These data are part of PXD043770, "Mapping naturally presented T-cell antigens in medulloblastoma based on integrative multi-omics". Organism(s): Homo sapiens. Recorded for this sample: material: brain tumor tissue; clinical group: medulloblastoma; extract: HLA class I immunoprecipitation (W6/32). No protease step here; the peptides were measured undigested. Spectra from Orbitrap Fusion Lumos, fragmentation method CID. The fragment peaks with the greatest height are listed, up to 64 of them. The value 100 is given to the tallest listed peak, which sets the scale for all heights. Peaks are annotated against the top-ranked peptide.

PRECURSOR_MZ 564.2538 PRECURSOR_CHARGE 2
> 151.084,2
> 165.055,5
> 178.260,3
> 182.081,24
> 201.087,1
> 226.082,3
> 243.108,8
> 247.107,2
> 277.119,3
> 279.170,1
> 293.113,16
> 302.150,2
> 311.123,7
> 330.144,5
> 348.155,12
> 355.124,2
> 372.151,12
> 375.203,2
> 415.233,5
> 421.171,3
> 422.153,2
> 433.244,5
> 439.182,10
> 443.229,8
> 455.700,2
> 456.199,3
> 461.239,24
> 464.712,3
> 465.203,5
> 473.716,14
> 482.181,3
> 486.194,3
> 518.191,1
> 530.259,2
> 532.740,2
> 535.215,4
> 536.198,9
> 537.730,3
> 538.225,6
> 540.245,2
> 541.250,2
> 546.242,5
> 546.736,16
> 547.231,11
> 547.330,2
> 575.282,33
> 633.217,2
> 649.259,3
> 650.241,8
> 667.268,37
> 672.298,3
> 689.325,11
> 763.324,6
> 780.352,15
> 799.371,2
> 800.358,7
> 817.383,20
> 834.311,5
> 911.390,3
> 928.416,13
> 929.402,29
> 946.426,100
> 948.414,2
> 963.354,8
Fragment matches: {"y1": 182.081, "y2": 311.123, "y3": 439.182, "y5": 667.268, "y6": 780.352, "b2": 201.087, "b3": 348.155, "b4": 461.239, "b5": 575.282, "b6": 689.325, "b7": 817.383, "b8": 946.426, "y2-H2O": 293.113, "y3-H2O": 421.171, "y3-NH3": 422.153, "y4-H2O": 535.215, "y4-NH3": 536.198, "y5-H2O": 649.259, "y5-NH3": 650.241, "y6-NH3": 763.324, "b3-H2O": 330.144, "b4-H2O": 443.229, "b6-NH3": 672.298, "b7-H2O": 799.371, "b7-NH3": 800.358, "b8-H2O": 928.416, "b8-NH3": 929.402, "a4": 433.244, "int. NQ": 243.108, "int. NQE": 372.151, "int. FLN": 375.203, "int. NNQE": 486.194}
Proposed peptide: EAFLNNQEY 99%
Molecular formula: C50H70N12O18
Calculated mass: 1126.4931 Da
Share of listed intensity explained: 77%
Bonds covered: 7 of 8
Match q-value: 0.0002
Source protein: Spectrin beta chain, non-erythrocytic 1 (SPTBN1, Q01082)
Position in protein: 1182-1190
Organism: Homo sapiens
Precursor neutral mass: 1126.493 Da
Stretches of unproven order: E1-A2